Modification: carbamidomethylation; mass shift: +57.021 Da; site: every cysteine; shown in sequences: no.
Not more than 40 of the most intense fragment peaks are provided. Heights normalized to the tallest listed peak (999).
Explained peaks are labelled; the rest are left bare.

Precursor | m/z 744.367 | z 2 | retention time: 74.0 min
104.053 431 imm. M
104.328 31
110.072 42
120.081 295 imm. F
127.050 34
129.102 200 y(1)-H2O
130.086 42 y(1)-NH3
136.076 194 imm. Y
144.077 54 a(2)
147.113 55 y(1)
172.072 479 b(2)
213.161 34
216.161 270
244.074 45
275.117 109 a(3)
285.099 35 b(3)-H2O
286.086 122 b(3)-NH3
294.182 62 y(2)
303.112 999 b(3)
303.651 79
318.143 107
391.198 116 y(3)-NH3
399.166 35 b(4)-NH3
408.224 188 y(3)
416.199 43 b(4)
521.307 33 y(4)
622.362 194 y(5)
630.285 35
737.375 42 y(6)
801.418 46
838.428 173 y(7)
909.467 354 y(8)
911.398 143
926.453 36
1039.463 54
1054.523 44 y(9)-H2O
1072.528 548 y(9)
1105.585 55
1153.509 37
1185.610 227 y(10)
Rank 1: NGMIYATDTLNFK [0.99]
Elemental formula: C66H102N16O21S; Theoretical neutral mass: 1486.7126 Da; Matched intensity: 83%; Bond coverage: 11 of 12; Residues the ladder does not order: N1-G2

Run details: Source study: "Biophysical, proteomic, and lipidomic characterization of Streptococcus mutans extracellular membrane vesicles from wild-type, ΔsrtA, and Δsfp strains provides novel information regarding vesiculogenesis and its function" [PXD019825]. Material from Streptococcus mutans serotype C was analysed. Recorded for this sample: material: cytoplasmic membrane; medium: Terleckyj defined medium; genotype: srtA deletion. Protease for the digest: trypsin. Measured on Q Exactive HF.